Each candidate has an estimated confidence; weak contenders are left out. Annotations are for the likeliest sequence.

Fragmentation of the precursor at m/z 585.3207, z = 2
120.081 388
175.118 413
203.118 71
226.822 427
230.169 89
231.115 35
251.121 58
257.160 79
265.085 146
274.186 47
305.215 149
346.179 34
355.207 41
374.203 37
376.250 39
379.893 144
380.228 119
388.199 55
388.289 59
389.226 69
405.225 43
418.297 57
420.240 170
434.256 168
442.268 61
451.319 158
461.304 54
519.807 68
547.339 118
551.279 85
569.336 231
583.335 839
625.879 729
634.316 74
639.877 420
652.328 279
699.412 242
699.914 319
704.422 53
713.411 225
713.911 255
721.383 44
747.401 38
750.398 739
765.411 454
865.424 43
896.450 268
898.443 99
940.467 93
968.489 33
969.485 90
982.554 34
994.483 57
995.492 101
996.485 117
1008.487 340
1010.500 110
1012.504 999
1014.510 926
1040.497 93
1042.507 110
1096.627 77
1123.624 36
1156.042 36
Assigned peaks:
175.118  y_1
257.160  y_2-NH3
274.186  y_2
305.215  cleaved tag
346.179  internal MTL
388.199  y_3-NH3
405.225  y_3
420.240  b_1
551.279  b_2
634.316  b_3-H2O
652.328  b_3
747.401  b_4-H2O
750.398  y_6
765.411  b_4
896.450  b_5
Top hit: [+304.2071]-DMTLMVR
Match confidence: high
Chemical formula: C43[13C]7H89N11[15N]2O14S2
Calculated monoisotopic mass: 1168.6269 Da
Error: -0.0 ppm
Matched intensity: 24%
Observed mass: 1168.627 Da

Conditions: Proteins were proteolysed with trypsin. Spectrometer: Orbitrap Fusion Lumos.